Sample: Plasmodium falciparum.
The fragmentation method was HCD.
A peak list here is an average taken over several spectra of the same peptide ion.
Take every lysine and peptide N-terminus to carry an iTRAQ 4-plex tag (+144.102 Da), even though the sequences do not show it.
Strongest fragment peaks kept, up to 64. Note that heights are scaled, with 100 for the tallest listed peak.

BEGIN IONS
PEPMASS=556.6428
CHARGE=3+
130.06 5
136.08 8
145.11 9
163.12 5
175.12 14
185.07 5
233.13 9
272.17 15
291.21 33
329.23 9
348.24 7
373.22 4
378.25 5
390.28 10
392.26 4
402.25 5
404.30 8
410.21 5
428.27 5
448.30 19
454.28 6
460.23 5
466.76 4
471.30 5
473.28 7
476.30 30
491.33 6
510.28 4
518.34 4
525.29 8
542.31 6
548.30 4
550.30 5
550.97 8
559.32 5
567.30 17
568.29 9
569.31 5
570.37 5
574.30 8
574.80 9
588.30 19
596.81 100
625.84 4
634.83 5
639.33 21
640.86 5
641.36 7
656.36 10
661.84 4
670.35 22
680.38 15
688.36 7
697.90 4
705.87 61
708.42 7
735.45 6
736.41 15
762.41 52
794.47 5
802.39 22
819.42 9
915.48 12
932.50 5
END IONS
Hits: {"IAFPYLYNNRPR": 0.99}
Modifications: only the fixed ones; Formula: C76[13C]3H118N21[15N]O18; Share of listed intensity explained: 58%; Backbone bonds with an ion: 10 of 11; Order not shown by the fragments: P4-Y5
Fragment annotation:
- imm(Y), 136.08
- tag ion, 145.11
- y1, 175.12
- y2, 272.17
- b2, 329.23
- y6++, 410.21
- y3, 428.27
- a3, 448.30
- y7++, 466.76
- b3, 476.30
- y4-NH3, 525.29
- y4, 542.31
- p-NH3+++, 550.97
- y9-NH3++, 588.30
- y9++, 596.81
- y5-NH3, 639.33
- y5, 656.36
- y10-NH3++, 661.84
- y10++, 670.35
- y11++, 705.87
- a5, 708.42
- b5, 736.41
- y6-NH3, 802.39
- y6, 819.42
- y7-NH3, 915.48
- y7, 932.50